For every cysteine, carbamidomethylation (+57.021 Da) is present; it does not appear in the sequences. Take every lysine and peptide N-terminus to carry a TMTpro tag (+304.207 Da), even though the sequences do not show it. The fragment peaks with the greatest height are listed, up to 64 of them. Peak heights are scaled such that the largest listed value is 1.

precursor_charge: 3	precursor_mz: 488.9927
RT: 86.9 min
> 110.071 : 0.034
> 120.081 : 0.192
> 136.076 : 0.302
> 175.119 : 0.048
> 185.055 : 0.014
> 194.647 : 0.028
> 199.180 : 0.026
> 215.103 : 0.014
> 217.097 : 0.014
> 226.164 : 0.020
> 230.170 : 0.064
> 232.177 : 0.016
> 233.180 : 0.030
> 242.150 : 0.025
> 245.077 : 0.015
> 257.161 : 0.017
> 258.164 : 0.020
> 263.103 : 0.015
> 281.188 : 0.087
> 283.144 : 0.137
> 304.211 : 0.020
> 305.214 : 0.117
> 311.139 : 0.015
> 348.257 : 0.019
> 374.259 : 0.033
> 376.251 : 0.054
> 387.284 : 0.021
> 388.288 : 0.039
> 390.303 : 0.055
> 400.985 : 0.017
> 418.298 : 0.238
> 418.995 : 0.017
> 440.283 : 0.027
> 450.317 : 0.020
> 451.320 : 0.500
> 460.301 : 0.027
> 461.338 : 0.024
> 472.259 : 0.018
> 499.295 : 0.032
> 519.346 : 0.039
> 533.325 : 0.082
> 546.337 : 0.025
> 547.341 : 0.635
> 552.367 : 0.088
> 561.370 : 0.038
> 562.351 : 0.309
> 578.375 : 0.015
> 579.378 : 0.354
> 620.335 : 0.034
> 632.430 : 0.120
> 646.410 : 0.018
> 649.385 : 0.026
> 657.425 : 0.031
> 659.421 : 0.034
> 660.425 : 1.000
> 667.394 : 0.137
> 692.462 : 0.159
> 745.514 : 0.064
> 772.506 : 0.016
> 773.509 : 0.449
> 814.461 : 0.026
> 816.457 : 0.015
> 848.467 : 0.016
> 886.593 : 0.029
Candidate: LELLLQK
Confidence: 0.80
Alternative assignments: LEILLQK 0.15
These differ only by I and L, which have the same mass.
Precursor neutral mass: 1463.956 Da
Peak labels (first sequence):
- 660.425: b3
- 547.341: b2
- 451.320: y1
- 773.509: b4
- 579.378: y2
- 562.351: y2-NH3
- 418.298: b1
- 692.462: y3
- 632.430: a3
- 305.214: tag ion
- 745.514: a4
- 390.303: a1
- 519.346: a2
- 561.370: y2-H2O
- 886.593: b5
- 242.150: int. LQ
- 226.164: y1(2+)

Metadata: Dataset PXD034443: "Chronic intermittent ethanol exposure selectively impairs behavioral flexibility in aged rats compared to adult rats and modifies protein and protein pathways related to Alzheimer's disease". Sample origin: Rattus norvegicus. The digest was prepared with trypsin. Instrument = Q Exactive HF.